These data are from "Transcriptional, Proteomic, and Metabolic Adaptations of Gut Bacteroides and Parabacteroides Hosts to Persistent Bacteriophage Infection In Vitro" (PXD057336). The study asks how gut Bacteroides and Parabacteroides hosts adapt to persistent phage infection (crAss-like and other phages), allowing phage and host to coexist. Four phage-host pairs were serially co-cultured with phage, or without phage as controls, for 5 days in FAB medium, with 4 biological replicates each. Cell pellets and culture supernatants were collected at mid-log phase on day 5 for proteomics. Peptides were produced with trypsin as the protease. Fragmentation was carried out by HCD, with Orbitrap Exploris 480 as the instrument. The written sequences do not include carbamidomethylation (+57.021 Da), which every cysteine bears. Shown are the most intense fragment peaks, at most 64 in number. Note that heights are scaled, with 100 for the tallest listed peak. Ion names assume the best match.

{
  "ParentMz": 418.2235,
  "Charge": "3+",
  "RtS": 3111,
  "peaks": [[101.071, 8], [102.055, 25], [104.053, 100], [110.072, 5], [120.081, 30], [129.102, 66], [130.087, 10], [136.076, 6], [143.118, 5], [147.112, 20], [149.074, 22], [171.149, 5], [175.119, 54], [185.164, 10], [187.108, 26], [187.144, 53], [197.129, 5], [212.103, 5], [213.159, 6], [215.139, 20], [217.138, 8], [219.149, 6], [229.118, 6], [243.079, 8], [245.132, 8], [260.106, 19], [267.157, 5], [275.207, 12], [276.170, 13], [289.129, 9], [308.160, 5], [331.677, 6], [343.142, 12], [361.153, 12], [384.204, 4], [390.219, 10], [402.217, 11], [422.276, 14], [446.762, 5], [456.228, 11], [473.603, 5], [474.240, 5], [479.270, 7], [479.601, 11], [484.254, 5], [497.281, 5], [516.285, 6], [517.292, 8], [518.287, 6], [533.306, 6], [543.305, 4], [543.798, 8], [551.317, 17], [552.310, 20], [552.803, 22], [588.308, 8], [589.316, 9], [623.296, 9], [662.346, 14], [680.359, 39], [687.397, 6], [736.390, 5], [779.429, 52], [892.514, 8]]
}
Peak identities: 101.071 Q immonium, 102.055 E immonium, 104.053 M immonium, 120.081 F immonium, 129.102 y(1)-H2O, 130.087 y(1)-NH3, 147.112 y(1), 185.164 IV-CO internal, 187.144 TI-CO internal, 197.129 TI-H2O internal, 213.159 IV internal, 215.139 TI internal, 229.118 VE internal, 243.079 b(2)-NH3, 260.106 b(2), 267.157 y(4)-H2O++, 275.207 y(2), 276.170 FK internal, 331.677 y(5)-H2O++, 343.142 b(3)-H2O, 361.153 b(3), 390.219 y(6)++, 422.276 y(3), 446.762 y(7)++, 456.228 b(4)-H2O, 474.240 b(4), 497.281 y(8)++, 533.306 y(4)-H2O, 551.317 y(4), 552.310 y(9)-H2O++, 552.803 y(9)-NH3++, 662.346 y(5)-H2O, 680.359 y(5), 779.429 y(6), 892.514 y(7)
Best match: MQTIVEEFKK
Assignment confidence: 99%
Modified residues: none
Formula: C56H93N13O17S
Calculated mass: 1251.6533 Da
Explained intensity: 71%
Bonds covered: 8 of 9
From protein: Thioredoxin (DWX27_03425, A0A3E4KYB7)
Protein positions: 37-46
Species: Bacteroides intestinalis